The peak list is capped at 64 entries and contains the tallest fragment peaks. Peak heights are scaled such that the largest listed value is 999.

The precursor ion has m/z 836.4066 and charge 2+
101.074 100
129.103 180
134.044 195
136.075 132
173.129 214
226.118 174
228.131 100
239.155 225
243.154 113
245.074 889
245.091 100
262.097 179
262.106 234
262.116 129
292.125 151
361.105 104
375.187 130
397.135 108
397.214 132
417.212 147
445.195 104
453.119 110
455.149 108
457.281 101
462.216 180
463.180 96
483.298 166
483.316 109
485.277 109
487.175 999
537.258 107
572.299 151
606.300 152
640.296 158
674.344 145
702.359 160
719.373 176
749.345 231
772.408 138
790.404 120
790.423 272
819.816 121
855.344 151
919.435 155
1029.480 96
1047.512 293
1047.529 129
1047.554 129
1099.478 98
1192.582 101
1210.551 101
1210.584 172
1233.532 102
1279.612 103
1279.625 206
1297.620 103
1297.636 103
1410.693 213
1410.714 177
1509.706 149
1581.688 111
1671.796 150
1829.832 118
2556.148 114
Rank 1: KNLTDFAEQYSIQD
Match confidence: almost certain
PTMs: none; Theoretical neutral mass: 1670.7788 Da; Error: +11.9 ppm; Bond coverage: 11 of 13; Protein's organism: Homo sapiens; Neutral mass: 1670.799 Da; Order taken from the database: K1-N2, L3-T4
Annotated peaks:
101.074 100 immonium Q
129.103 180 ?
134.044 195 y1
136.075 132 immonium Y
173.129 214 ?
226.118 174 b2-NH3
228.131 100 int(NL)
239.155 225 ?
243.154 113 b2
245.074 889 y2-NH3
245.091 100 ?
262.097 179 ?
262.106 234 y2
262.116 129 ?
292.125 151 int(QY)
361.105 104 ?
375.187 130 y3
397.135 108 ?
397.214 132 ?
417.212 147 ?
445.195 104 y4-NH3
453.119 110 ?
455.149 108 ?
457.281 101 b4
462.216 180 y4
463.180 96 int(DFAE)
483.298 166 ?
483.316 109 ?
485.277 109 ?
487.175 999 ?
537.258 107 ?
572.299 151 b5
606.300 152 ?
640.296 158 b11-H2O++
674.344 145 ?
702.359 160 b6-NH3
719.373 176 b6
749.345 231 ?
772.408 138 b7-H2O
790.404 120 b7
790.423 272 ?
819.816 121 ?
855.344 151 ?
919.435 155 b8
1029.480 96 b9-H2O
1047.512 293 b9
1047.529 129 ?
1047.554 129 ?
1099.478 98 ?
1192.582 101 b10-H2O
1210.551 101 ?
1210.584 172 b10
1233.532 102 ?
1279.612 103 b11-H2O
1279.625 206 ?
1297.620 103 b11
1297.636 103 ?
1410.693 213 b12
1410.714 177 ?
1509.706 149 ?
1581.688 111 ?
1671.796 150 p
1829.832 118 ?
2556.148 114 ?

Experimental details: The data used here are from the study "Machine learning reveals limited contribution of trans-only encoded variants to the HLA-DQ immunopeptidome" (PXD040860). Origin (species): Homo sapiens. Conditions of this sample: run type: fraction series; strain: IHW09061; material: HLA-homozygous B lymphoblastoid cells; medium: RPMI with 15% fetal bovine serum and sodium pyruvate; extract: HLA-DQ-bound peptides (SPVL3 antibody affinity eluate); fraction: RP-HPLC fraction 21. Protease digestion: not performed. For these measurements the instrument was TripleTOF 5600.